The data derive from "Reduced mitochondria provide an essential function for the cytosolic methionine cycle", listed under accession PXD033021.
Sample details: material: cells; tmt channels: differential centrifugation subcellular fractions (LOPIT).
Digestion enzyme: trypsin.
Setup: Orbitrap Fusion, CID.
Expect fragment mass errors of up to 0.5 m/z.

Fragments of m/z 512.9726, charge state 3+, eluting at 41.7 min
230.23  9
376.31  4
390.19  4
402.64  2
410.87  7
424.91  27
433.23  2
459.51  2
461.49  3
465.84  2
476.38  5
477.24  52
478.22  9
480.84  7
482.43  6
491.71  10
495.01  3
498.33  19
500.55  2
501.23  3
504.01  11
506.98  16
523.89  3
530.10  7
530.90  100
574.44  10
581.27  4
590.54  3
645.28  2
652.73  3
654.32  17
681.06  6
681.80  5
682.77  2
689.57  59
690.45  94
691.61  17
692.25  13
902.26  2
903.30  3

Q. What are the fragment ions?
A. [(376.31, "y1"), (477.24, "y2"), (689.57, "y4"), (523.89, "y5^2"), (390.19, "b1"), (424.91, "b3^2"), (530.90, "b5^2"), (581.27, "b6^2"), (574.44, "y6^2 or y3-H2O"), (506.98, "precursor-H2O^3"), (478.22, "y2 13C")]

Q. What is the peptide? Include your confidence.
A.
#1 [TMT6plex]-C[Carbamidomethyl]TK[TMT6plex]PDTK[TMT6plex] 0.99

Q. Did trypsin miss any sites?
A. None were missed.